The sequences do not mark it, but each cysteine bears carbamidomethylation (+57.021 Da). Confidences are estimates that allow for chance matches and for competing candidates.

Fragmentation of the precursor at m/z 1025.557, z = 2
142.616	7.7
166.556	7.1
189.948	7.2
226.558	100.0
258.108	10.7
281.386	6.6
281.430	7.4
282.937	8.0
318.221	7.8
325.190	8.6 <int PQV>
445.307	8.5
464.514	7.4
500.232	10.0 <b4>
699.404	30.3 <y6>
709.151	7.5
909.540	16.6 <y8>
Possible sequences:
#1 IEQELGTEIQPIPQVIDK | tentative

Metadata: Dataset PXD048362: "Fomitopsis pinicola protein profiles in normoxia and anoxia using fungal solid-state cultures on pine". Origin (species): Fomitopsis pinicola. Proteins were subjected to digestion with trypsin. Instrument | Orbitrap Exploris 480.